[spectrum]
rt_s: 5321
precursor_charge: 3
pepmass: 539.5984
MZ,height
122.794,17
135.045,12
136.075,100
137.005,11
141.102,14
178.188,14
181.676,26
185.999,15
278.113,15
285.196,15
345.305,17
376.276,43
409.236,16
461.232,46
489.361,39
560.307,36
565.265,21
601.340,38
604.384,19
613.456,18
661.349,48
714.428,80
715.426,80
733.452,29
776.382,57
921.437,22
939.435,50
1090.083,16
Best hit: SSGYGLIYDTVENAK, 0.90
Modifications: none
Mass error: +0.2 ppm
Share of listed intensity explained: 43%
Observed mass: 1615.773 Da
Residues the ladder does not order: S1-L6, E12-K15
Interpreted peaks:
m/z 461.232: y4
m/z 560.307: y5
m/z 661.349: y6
m/z 776.382: y7
m/z 939.435: y8
m/z 565.265: b6
m/z 921.437: y8-H2O
m/z 278.113: internal GYG
m/z 136.075: immonium Y

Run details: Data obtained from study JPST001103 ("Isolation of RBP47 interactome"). The biological source of the sample is Arabidopsis thaliana. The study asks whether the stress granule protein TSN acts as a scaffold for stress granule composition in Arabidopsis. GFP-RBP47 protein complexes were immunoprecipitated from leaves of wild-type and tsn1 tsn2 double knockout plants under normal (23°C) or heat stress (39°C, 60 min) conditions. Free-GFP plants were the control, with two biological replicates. Sample conditions: material: leaf; extract: anti-GFP immunoprecipitate, on-bead tryptic digest. The enzyme used for digestion was trypsin. Note that the instrument was LTQ Orbitrap.